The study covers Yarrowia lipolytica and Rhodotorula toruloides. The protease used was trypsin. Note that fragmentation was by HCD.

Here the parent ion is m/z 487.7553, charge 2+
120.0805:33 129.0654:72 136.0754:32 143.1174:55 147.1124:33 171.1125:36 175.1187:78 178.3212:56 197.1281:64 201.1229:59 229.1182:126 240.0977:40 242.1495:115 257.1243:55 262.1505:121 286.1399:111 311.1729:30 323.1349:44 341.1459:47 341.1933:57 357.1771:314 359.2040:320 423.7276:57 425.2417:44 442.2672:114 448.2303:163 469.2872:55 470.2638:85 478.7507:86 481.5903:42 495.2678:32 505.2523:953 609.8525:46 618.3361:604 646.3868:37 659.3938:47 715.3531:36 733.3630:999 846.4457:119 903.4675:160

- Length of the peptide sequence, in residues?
  9 residues.

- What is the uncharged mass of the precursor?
  In daltons, 973.496, from (m/z − 1.00728) × 2.

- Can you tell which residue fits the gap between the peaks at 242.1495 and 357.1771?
  Difference 115.0276, in line with aspartate (D) (residue mass 115.0269).

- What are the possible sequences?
  AGLDLGWSR (prob. 99%)

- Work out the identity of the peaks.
  175.1187 y1 | 262.1505 y2 | 448.2303 y3 | 505.2523 y4 | 618.3361 y5 | 733.3630 y6 | 846.4457 y7 | 423.7276 y7^2 | 903.4675 y8 | 129.0654 b2 | 242.1495 b3 | 357.1771 b4 | 470.2638 b5 | 715.3531 y6-H2O | 442.2672 a5 | 478.7507 parent-H2O^2 | 143.1174 internal-GL-CO | 171.1125 internal-GL | 201.1229 internal-LD-CO | 229.1182 internal-LD | 286.1399 internal-GLD